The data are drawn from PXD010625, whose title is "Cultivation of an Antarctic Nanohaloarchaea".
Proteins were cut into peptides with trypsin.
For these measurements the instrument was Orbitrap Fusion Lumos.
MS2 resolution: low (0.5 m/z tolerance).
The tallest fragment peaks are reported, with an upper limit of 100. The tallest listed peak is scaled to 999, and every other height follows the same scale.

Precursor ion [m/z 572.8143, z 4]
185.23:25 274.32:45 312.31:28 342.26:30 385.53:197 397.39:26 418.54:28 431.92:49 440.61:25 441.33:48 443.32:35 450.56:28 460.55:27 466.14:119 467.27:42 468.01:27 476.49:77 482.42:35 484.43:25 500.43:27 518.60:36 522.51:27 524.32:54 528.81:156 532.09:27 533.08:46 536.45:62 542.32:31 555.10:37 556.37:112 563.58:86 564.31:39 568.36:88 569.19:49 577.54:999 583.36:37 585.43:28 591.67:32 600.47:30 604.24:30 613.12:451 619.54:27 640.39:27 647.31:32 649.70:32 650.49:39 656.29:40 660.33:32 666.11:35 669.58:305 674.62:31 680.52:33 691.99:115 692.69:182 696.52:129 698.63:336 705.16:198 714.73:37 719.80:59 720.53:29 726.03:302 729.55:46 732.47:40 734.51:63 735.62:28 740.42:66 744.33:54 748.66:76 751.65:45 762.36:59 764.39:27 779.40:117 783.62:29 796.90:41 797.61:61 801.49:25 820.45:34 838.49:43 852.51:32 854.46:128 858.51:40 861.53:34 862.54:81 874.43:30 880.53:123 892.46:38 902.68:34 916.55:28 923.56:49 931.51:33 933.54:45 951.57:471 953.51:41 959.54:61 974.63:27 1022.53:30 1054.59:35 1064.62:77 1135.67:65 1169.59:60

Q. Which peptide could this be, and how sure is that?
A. ITIRPDPSALAPPARAEEEVR
Confidence in the match: 0.99

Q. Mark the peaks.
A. 274.32 [y_2], 385.53 [y_10^3+], 484.43 [b_4], 528.81 [y_9^2+], 577.54 [y_10^2+], 613.12 [y_11^2+], 669.58 [y_12^2+], 691.99 [b_14-H2O^2+ or y_19^3+], 696.52 [b_6], 705.16 [y_13^2+], 726.03 [y_20^3+], 732.47 [y_6], 779.40 [b_15^2+], 854.46 [y_16^2+], 862.54 [b_8-H2O], 880.53 [b_8], 933.54 [b_9-H2O], 951.57 [b_9], 959.54 [y_8], 1064.62 [b_10], 1135.67 [b_11]